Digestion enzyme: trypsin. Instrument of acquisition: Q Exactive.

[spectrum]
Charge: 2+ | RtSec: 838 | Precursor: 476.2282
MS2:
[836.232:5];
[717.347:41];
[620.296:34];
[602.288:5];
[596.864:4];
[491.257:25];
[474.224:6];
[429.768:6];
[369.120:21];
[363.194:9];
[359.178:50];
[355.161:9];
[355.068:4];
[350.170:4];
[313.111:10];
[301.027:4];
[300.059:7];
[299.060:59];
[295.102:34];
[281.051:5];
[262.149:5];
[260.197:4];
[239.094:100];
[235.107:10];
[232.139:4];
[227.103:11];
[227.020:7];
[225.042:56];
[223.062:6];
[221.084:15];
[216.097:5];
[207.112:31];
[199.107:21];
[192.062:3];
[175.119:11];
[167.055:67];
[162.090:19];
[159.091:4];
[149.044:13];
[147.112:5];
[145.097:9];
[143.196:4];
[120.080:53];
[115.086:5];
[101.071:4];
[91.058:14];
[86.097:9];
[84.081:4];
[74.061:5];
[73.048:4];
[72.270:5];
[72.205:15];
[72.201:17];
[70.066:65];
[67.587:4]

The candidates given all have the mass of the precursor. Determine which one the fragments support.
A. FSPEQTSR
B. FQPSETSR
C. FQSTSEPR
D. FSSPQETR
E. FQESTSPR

A; FSPEQTSR. The b and y ion matches total 8 for A, 3 for B, 1 for C, 4 for D and 1 for E.

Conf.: firm, 99%
Assigned peaks: 70.066: immonium P; 120.080: immonium F; 359.178: y6++; 717.347: y6; 620.296: y5; 207.112: a2; 491.257: y4; 175.119: y1; 235.107: b2; 363.194: y3; 355.161: PEQ internal; 474.224: y4-NH3; 262.149: y2; 602.288: y5-H2O; 74.061: immonium T; 350.170: y6-H2O++; 101.071: immonium Q